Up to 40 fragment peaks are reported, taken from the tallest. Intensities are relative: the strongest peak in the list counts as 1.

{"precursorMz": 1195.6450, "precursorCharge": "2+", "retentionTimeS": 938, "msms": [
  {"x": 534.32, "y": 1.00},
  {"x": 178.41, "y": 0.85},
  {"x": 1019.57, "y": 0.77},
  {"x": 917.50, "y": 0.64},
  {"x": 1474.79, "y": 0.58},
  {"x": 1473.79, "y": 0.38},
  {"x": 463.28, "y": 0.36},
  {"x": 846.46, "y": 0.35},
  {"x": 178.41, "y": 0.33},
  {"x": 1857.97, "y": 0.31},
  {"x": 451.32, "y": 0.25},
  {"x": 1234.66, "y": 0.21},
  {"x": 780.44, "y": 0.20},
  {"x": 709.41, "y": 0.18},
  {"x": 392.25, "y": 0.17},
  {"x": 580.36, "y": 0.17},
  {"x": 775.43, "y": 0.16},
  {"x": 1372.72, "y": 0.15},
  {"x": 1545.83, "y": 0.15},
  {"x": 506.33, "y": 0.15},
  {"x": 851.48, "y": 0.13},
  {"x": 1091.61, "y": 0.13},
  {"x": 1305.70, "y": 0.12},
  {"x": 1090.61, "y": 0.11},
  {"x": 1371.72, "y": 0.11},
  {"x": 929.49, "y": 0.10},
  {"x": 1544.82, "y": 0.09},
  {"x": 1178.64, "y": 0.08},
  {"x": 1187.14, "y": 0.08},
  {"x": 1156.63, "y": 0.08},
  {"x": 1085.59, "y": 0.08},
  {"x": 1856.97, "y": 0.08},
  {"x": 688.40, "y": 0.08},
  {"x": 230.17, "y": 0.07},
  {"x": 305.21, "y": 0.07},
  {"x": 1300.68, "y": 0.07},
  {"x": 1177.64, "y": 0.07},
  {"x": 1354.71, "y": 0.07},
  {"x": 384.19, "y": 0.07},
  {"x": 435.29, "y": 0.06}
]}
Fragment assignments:
- whole tag, 305.21
- int(PGSAA), 384.19
- b1, 392.25
- a2, 435.29
- y1, 451.32
- b2, 463.28
- a3, 506.33
- b3, 534.32
- y2, 580.36
- b5, 688.40
- y3, 709.41
- b6, 775.43
- y4, 780.44
- b7, 846.46
- y5, 851.48
- b8, 917.50
- y7, 1019.57
- b10, 1085.59
- y8, 1090.61
- y8 iso1, 1091.61
- b11, 1156.63
- y9, 1177.64
- y9 iso1, 1178.64
- precursor-NH3^2, 1187.14
- y10, 1234.66
- b13, 1300.68
- y11, 1305.70
- b14, 1371.72
- b14 iso1, 1372.72
- y13, 1473.79
- y13 iso1, 1474.79
- y14, 1544.82
- y14 iso1, 1545.83
- y18, 1856.97
Suggested sequence: (+304.21)-SAAPGSAAPAAGSAPAAAEEK(+304.21) (very strong, 99%)
Mods: a TMTpro tag on the N-terminus and a TMTpro tag on K21
Theoretical neutral mass: 2389.2734 Da
Error: +0.8 ppm
Protein: Large ribosomal subunit protein P2 (RPLP2, P05387)
Residues: 74-94
Neutral mass: 2389.275 Da

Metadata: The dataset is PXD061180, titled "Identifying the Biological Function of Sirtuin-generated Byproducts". The biological material was derived from Homo sapiens. For digestion, trypsin was used. The instrument in this experiment was Orbitrap Fusion Lumos; ions were fragmented by HCD.